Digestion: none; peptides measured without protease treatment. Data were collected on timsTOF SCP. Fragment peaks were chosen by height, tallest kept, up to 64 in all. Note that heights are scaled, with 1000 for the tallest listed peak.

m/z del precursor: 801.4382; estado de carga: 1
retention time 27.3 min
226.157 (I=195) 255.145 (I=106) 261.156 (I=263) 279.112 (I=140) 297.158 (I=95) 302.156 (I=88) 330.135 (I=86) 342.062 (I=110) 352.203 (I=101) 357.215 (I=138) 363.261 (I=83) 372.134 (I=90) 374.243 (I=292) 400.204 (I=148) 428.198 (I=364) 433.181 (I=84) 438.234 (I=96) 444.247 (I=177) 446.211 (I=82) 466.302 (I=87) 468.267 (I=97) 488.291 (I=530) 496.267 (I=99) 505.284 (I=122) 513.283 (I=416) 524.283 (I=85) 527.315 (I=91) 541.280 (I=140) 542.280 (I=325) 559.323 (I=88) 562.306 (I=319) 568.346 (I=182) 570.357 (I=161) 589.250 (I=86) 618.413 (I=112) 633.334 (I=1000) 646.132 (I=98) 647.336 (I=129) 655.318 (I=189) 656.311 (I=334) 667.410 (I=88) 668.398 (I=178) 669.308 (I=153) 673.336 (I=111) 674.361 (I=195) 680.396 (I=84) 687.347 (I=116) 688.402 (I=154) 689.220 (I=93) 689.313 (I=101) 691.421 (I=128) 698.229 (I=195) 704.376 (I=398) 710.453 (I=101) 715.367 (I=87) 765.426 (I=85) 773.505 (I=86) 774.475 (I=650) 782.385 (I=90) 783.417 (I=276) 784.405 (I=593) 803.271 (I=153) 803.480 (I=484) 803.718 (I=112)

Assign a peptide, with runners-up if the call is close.
PAAGMLNK
Assignment confidence: 0.99

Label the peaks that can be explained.
y2+ 261.156
b4+ 297.158
internal GML 302.156
y3+ 374.243
a5+ 400.204
b5+ 428.198
y4+ 505.284
a6+ 513.283
b6+ 541.280
y5+ 562.306
y6+ 633.334
b7+ 655.318
y7-NH3+ 687.347
y7+ 704.376
parent-H2O+ 783.417
parent-NH3+ 784.405

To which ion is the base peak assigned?
That peak, m/z 633.334, is y6+: the last 6 residues (AGMLNK), charge 1+.

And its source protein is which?
Kelch-like protein 18 (KLHL18, O94889), residues 459 to 466.

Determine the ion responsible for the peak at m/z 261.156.
At m/z 261.156: y2+, corresponding to the last 2 residues (NK), charge 1+.